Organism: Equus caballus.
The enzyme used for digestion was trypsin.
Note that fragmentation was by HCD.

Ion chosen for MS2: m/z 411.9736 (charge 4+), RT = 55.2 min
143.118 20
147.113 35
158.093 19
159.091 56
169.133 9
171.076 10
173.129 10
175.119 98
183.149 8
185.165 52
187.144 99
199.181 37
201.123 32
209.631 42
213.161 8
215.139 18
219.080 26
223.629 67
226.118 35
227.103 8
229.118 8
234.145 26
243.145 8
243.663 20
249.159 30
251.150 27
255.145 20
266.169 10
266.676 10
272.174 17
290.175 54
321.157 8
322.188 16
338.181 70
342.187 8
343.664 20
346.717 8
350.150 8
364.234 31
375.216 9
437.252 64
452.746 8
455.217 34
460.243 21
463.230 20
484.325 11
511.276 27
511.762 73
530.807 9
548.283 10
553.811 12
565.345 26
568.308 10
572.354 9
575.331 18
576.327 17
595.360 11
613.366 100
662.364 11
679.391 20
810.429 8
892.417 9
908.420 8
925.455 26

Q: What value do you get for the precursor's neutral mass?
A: 1643.865 Da; that is (m/z − 1.00728) times 4.

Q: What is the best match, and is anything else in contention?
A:
1. HKPMLIDMNKVYR - firm

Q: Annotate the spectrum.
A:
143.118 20 n/a
147.113 35 n/a
158.093 19 y1-NH3
159.091 56 n/a
169.133 9 n/a
171.076 10 n/a
173.129 10 n/a
175.119 98 y1
183.149 8 n/a
185.165 52 n/a
187.144 99 n/a
199.181 37 n/a
201.123 32 n/a
209.631 42 n/a
213.161 8 n/a
215.139 18 n/a
219.080 26 n/a
223.629 67 n/a
226.118 35 n/a
227.103 8 n/a
229.118 8 n/a
234.145 26 n/a
243.145 8 n/a
243.663 20 n/a
249.159 30 n/a
251.150 27 n/a
255.145 20 n/a
266.169 10 n/a
266.676 10 n/a
272.174 17 n/a
290.175 54 n/a
321.157 8 y2-NH3
322.188 16 n/a
338.181 70 y2
342.187 8 internal PML
343.664 20 n/a
346.717 8 n/a
350.150 8 n/a
364.234 31 n/a
375.216 9 n/a
437.252 64 y3
452.746 8 n/a
455.217 34 n/a
460.243 21 n/a
463.230 20 y7²⁺
484.325 11 n/a
511.276 27 n/a
511.762 73 n/a
530.807 9 n/a
548.283 10 n/a
553.811 12 n/a
565.345 26 y4
568.308 10 n/a
572.354 9 n/a
575.331 18 n/a
576.327 17 n/a
595.360 11 n/a
613.366 100 n/a
662.364 11 y5-NH3
679.391 20 y5
810.429 8 y6
892.417 9 n/a
908.420 8 y7-NH3
925.455 26 y7